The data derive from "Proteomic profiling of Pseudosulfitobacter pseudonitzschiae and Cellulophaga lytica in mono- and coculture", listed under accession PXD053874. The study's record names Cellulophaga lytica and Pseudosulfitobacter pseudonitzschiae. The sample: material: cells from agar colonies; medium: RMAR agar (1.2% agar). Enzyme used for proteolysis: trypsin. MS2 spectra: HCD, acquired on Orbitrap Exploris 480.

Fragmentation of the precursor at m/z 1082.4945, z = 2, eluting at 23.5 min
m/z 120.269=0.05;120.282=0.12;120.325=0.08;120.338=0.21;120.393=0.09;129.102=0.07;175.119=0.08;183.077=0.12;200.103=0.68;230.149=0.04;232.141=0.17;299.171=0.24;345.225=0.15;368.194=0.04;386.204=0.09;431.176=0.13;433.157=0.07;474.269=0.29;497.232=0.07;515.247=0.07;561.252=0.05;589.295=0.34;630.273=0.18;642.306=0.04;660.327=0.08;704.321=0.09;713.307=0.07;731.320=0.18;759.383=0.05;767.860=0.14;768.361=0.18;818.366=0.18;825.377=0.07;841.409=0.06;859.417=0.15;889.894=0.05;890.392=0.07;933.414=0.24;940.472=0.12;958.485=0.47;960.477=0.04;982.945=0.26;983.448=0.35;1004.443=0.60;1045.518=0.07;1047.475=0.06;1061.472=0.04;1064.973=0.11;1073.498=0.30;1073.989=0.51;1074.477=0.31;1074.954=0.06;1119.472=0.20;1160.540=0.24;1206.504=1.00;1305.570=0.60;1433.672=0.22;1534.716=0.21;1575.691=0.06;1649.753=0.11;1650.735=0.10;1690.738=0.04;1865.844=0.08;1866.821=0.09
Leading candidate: AQVSEDTKVSDWNDDEIGR
Confidence in the match: 99%
Mods: none; Mass error: +1.3 ppm; Intensity explained: 84%; Bond coverage: 17 of 18; Order not fixed by the main ion series: A1-Q2
Assignments:
* 175.119 = y1
* 232.141 = y2
* 345.225 = y3
* 474.269 = y4
* 589.295 = y5
* 704.321 = y6
* 818.366 = y7
* 1004.443 = y8
* 1119.472 = y9
* 1206.504 = y10
* 1305.570 = y11
* 1433.672 = y12
* 1534.716 = y13
* 767.860 = y13^2
* 1649.753 = y14
* 825.377 = y14^2
* 889.894 = y15^2
* 933.414 = y16^2
* 982.945 = y17^2
* 200.103 = b2
* 299.171 = b3
* 386.204 = b4
* 515.247 = b5
* 630.273 = b6
* 731.320 = b7
* 859.417 = b8
* 958.485 = b9
* 1045.518 = b10
* 1160.540 = b11
* 1575.691 = b14
* 183.077 = b2-17
* 368.194 = b4-18
* 497.232 = b5-18
* 713.307 = b7-18
* 841.409 = b8-18
* 940.472 = b9-18
* 1073.498 = parent-18^2
* 1073.989 = parent-17^2
* 230.149 = TK internal
* 431.176 = VSED internal
* 433.157 = SEDT internal
* 768.361 = y13^2+i
* 890.392 = y15^2+i
* 983.448 = y17^2+i